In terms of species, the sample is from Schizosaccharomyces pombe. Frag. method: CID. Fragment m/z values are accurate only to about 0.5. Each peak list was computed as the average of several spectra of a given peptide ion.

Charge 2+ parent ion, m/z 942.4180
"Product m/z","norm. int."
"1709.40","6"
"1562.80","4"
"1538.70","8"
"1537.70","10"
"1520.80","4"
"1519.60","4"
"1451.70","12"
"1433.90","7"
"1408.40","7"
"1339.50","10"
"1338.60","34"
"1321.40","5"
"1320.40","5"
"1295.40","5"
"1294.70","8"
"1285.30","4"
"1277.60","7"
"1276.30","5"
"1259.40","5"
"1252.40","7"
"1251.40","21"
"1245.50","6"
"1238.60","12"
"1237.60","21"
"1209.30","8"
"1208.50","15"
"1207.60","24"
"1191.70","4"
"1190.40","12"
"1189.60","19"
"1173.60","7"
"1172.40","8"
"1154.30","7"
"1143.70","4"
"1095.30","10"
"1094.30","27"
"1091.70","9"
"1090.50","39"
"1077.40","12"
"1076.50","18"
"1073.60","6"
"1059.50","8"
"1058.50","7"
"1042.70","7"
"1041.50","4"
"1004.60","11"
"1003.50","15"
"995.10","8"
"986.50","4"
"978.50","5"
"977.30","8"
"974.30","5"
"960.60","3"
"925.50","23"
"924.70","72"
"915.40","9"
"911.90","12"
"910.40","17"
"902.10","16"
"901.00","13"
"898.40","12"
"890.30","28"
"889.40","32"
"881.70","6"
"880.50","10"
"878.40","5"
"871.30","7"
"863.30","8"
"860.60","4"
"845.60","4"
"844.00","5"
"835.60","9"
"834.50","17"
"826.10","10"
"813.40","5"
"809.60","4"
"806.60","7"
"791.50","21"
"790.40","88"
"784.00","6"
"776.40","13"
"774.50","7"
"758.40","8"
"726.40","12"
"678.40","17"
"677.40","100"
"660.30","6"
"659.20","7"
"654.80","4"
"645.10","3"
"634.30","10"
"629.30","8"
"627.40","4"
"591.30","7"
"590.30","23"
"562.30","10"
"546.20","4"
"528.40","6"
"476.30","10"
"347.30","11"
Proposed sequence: SESELTM[+15.9949]SNVLSNEGDR 0.99
Mods: oxidation on M7; Molecular formula: C73H122N22O34S; Calculated mass: 1882.8215 Da; Explained intensity: 56%; Cleavages seen: 12 of 16
Ions assigned: y3 +GDR = 347.30, y4 +E = 476.30, y5 +N = 590.30, y6 +S = 677.40, y7 +L = 790.40, y8 +V = 889.40, y9 +N = 1003.50, y10 +S = 1090.50, y11 +M[+15.9949] = 1237.60, y12 +T = 1338.60, y13 +L = 1451.70, y13++ = 726.40, y15++ +SE = 834.50, b5 = 546.20, b11 = 1207.60, b12 +S = 1294.70, b14 +NE = 1537.70, y6-H2O = 659.20, y9-NH3 = 986.50, y10-NH3 = 1073.60, y14-H2O = 1562.80, b6-H2O = 629.30, b7-H2O = 776.40, b8-H2O = 863.30, b10-H2O = 1076.50, b11-H2O = 1189.60, b12-NH3 = 1277.60, b14-H2O = 1519.60, b14-NH3 = 1520.80, y5 M+1 = 591.30, y6 M+1 = 678.40, y7 M+1 = 791.50, y9 M+1 = 1004.60, b10-H2O M+1 = 1077.40, y10 M+1 = 1091.70, b11-H2O M+1 = 1190.40, b11 M+1 = 1208.50, y11 M+1 = 1238.60, y12 M+1 = 1339.50, b14 M+1 = 1538.70